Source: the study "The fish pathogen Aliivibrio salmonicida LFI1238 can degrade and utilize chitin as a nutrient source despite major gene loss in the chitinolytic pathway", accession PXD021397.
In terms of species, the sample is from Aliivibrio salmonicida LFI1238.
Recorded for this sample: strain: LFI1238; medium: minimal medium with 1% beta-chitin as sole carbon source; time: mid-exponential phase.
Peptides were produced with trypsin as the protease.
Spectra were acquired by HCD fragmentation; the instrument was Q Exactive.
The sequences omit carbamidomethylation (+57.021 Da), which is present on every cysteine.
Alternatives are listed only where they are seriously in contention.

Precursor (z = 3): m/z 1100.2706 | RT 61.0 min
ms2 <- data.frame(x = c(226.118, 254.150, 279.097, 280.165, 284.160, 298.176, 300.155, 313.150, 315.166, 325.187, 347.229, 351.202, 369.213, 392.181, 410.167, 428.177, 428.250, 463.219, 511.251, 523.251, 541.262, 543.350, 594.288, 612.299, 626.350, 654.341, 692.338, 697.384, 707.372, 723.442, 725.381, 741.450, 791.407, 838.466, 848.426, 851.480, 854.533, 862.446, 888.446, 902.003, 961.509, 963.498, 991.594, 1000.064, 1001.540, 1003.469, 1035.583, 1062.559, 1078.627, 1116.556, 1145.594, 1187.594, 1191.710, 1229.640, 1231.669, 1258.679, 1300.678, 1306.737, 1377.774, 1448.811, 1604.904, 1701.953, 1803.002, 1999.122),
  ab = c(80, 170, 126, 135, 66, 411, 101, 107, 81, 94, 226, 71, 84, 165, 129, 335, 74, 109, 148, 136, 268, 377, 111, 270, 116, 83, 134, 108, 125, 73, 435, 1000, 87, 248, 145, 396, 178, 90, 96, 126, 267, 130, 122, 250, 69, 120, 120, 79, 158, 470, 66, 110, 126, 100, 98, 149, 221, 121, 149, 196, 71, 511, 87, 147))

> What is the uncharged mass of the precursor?
Neutral mass = 3 × (m/z − 1.00728) = 3297.790 Da.

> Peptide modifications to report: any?
No modification to report.

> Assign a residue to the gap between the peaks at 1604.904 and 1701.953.
The match is proline (P): gap 97.049, residue mass 97.053.

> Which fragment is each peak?
347.23: y(3) +SIK
543.35: y(5) +PV
741.45: y(7) +PT
854.53: y(8) +I
991.59: y(9) +H
1078.63: y(10) +S
1191.71: y(11) +L
1306.74: y(12) +D
1377.77: y(13) +A
1448.81: y(14) +A
1604.90: y(16) +GV
1701.95: y(17) +P
851.48: y(17) 2+
1803.00: y(18) +T
902.00: y(18) 2+
1999.12: y(20) +PV
1000.06: y(20) 2+
1035.58: y(21) 2+ +A
541.26: b(6)
654.34: b(7) +L
725.38: b(8) +A
838.47: b(9) +L
1116.56: b(11) +YD
1229.64: b(12) +I
1300.68: b(13) +A
723.44: y(7)-H2O
523.25: b(6)-H2O
707.37: b(8)-H2O
626.35: a(7)
697.38: a(8)
226.12: int PAG
254.15: int PGV
279.10: int YD
280.17: int PVT-H2O
284.16: int PVS
298.18: int PVT
300.16: int DLA
313.15: int PAGS
325.19: int PGVA
369.21: int APVT
392.18: int LYD
428.18: int PAGSD
463.22: int ALYD
511.25: int PGVAAD

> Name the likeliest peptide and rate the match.
LPAGSDLALYDIAPVTPGVAADLSHIPTPVSIK - 98%

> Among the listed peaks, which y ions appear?
y3, y5, y7, y8, y9, y10, y11, y12, y13, y14, y16, y17, y18, y20 and y21.

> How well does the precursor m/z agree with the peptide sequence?
With a calculated m/z of 1100.2693, the error comes to +1.2 ppm.

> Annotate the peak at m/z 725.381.
m/z 725.381 represents b(8), namely the first 8 residues (LPAGSDLA), charge 1+.